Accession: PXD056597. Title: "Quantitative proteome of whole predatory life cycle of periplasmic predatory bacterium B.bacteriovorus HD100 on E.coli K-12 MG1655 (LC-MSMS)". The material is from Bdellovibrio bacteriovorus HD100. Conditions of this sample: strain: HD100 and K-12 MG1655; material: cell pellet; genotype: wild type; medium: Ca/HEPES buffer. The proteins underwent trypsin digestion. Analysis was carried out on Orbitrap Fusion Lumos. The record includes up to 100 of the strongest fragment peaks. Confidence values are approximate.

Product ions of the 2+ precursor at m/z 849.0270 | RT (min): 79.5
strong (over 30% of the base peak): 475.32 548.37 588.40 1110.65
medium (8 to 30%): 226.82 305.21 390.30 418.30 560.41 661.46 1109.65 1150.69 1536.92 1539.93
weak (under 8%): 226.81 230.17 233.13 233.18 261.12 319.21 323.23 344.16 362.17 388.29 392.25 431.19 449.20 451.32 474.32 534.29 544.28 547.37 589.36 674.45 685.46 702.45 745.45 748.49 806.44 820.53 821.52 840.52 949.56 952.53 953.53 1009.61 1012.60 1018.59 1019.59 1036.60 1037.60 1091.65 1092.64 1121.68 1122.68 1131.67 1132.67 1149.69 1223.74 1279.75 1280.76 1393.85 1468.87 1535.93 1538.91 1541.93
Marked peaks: y1 +K(+304.21) = 451.32, y2 +P = 548.37, y3 +L = 661.46, y4 +S = 748.49, y6 +YT = 1012.60, y7 +P = 1109.65, y9 +GI = 1279.75, b1 +(+304.21)-L = 418.30, b2 +G = 475.32, b3 +I = 588.40, b4 +P = 685.46, b7 +YTS = 1036.60, b8 +L = 1149.69, y7-H2O = 1091.65, b7-H2O = 1018.59, b8-H2O = 1131.67, a1 = 390.30, a3 = 560.41, a8 = 1121.68, p-NH3++ = 840.52, internal-PY-CO = 233.13, internal-PY = 261.12, internal-PYT-H2O = 344.16, internal-PYT = 362.17, internal-PYTS = 449.20, cleaved tag = 305.21, b7 iso1 = 1037.60
Proposed sequence: (+304.21)-LGIPYTSLPK(+304.21), probability 99%
Elemental formula: C68[13C]14H135N13[15N]4O20 | Monoisotopic mass: 1696.0420 Da | Precursor error: -1.5 ppm | Intensity explained: 69% | Protein: Mpl protein (mpl, Q6MLQ5) | Position in protein: 72-81 | Taxon: Bdellovibrio bacteriovorus | Precursor neutral mass: 1696.039 Da